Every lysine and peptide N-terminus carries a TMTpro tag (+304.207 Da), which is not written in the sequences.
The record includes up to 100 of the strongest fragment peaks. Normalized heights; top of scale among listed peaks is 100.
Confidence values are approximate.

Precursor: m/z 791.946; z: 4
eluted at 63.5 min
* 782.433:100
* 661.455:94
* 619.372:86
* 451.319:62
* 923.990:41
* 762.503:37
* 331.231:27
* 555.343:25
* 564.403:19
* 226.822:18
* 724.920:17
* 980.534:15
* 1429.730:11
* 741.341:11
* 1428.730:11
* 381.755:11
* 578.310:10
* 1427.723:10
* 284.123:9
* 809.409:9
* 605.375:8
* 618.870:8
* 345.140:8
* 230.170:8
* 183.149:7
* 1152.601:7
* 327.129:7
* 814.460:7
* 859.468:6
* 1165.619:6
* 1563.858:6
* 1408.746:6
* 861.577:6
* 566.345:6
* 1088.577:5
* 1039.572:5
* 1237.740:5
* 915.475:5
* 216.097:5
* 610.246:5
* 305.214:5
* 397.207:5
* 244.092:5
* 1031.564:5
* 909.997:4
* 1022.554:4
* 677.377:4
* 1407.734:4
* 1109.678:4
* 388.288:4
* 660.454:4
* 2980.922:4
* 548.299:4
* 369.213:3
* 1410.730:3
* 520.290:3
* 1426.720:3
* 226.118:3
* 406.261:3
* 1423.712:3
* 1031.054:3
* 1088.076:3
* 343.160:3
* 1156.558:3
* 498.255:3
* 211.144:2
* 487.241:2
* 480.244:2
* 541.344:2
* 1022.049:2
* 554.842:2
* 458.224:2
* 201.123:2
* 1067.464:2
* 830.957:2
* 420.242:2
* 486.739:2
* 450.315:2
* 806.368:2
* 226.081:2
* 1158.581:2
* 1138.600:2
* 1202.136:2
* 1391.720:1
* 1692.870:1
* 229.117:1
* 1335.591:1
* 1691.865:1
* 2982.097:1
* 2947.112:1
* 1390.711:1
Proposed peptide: TGDVKQPNDPGEITNEVTPIK
Match confidence: very high
Competing matches: none in contention
Chemical formula: C120[13C]21H233N29[15N]6O45
Share of listed intensity explained: 78%
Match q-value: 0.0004
Residues whose order the peaks leave open: G2-D3, P7-N8
Annotated peaks:
183.15	int PI-CO
201.12	int VT
211.14	int PI
216.10	int TN
226.08	int NE-H2O
226.12	int QP
229.12	int EV
244.09	int NE
284.12	int PGE
305.21	intact tag
327.13	int PND
331.23	y3^2+
343.16	int NEV
345.14	int TNE
381.76	y4^2+
397.21	int PGEI
406.26	b1
451.32	y1
458.22	int EITN
498.26	int PGEIT
555.34	b5^2+
564.40	y2
578.31	b3
610.25	int PNDPGE
619.37	b6^2+
661.46	y3
677.38	b4
724.92	b8^2+
762.50	y4
782.43	b9^2+
830.96	b10^2+
859.47	b11^2+
861.58	y5
915.48	b12-NH3^2+
923.99	b12^2+
980.53	b13^2+
1022.05	b14-H2O^2+
1022.55	b14-H2O^2+ iso1
1031.05	b14^2+
1031.56	b14^2+ iso1
1088.08	b15^2+
1088.58	b15^2+ iso1
1109.68	b5
1152.60	b16^2+
1202.14	b17^2+
1237.74	b6
1563.86	b9

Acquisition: The protease here was trypsin. The instrument in this experiment was Orbitrap Fusion Lumos.